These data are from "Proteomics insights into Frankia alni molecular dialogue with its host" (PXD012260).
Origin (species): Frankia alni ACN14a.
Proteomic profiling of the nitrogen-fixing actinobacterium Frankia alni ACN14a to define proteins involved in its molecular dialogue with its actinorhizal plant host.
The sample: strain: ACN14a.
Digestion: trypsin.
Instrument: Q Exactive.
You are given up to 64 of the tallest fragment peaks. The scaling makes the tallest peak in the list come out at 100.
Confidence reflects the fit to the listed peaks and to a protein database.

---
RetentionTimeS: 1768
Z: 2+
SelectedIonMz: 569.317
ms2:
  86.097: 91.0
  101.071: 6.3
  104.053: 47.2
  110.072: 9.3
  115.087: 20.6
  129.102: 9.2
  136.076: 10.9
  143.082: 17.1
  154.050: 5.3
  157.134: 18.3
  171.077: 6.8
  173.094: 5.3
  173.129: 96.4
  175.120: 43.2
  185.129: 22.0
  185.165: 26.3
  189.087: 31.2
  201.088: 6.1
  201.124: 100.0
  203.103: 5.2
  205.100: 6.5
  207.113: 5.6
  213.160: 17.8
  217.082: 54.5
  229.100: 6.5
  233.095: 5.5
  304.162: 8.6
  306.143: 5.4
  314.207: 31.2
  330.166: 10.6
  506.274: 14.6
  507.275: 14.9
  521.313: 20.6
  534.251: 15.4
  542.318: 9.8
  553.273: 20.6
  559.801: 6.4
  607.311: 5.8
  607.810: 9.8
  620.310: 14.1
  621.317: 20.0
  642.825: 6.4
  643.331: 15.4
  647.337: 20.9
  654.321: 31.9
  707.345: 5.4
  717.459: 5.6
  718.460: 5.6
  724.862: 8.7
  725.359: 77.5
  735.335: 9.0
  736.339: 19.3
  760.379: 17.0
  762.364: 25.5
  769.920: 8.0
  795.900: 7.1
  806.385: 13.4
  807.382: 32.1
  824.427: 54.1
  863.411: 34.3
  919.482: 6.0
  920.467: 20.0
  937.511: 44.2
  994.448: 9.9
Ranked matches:
* TVIVATGSAYR: 99%
Calculated mass: 1136.6190 Da; Intensity explained: 48%; Cleavages seen: 6 of 10; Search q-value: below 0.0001; From protein: Thioredoxin reductase (trxB, Q0RAP6); Location: 104-114; Species: Frankia alni; Stretches of unproven order: T1-V2, G7-Y10
Peak annotations: 175.120 = y1 +R; 553.273 = y5; 654.321 = y6 +T; 725.359 = y7 +A; 824.427 = y8 +V; 937.511 = y9 +I; 201.124 = b2 +TV; 314.207 = b3 +I; 707.345 = y7-H2O; 173.129 = a2; 173.094 = int AT; 185.165 = int VI-CO; 213.160 = int VI; 86.097 = immonium L/I; 136.076 = immonium Y